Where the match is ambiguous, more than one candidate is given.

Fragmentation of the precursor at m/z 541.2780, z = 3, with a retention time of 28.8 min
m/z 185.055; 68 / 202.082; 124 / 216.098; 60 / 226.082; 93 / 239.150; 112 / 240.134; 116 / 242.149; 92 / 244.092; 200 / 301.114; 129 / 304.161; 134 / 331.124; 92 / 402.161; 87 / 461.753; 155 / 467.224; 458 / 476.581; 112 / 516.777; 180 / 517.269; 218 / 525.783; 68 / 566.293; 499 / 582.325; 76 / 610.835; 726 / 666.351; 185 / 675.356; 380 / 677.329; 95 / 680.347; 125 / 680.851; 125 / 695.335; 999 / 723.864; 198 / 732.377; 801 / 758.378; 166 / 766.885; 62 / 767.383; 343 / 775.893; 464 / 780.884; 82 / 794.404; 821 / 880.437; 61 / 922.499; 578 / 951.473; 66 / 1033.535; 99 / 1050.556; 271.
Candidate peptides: {"ASNEGLQKVEVYER": "firm"}
Modifications: none; Molecular formula: C69H112N20O25; Bonds covered: 12 of 13; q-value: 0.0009; Species: Chaetomium thermophilum; Measured neutral mass: 1620.812 Da; Specificity: one end was not made by the enzyme; Residues whose order the peaks leave open: E13-R14
Explained peaks:
mz,ion
695.34,y5
794.40,y6
732.38,y12++
610.84,y10++
922.50,y7
566.29,y4
775.89,y13++
467.22,y3
675.36,y11++
767.38,y13-NH3++
1050.56,y8
517.27,y8-NH3++
244.09,int NE
723.86,y12-NH3++
666.35,y11-H2O++
516.78,y8-H2O++
461.75,y7++
304.16,y2
301.11,int NEG
202.08,int SN
1033.54,y8-NH3
677.33,y5-H2O
226.08,int NE-H2O
331.12,int SNE
242.15,int LQ
402.16,b4
582.33,y9++
525.78,y8++
766.89,y13-H2O++
216.10,int NE-CO

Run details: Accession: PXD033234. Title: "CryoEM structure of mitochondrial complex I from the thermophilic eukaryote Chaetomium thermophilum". The material is from Thermochaetoides thermophila. The sample: material: purified mitochondrial complex I. Proteins were digested with trypsin. Run on Orbitrap Fusion Lumos, fragmented with HCD.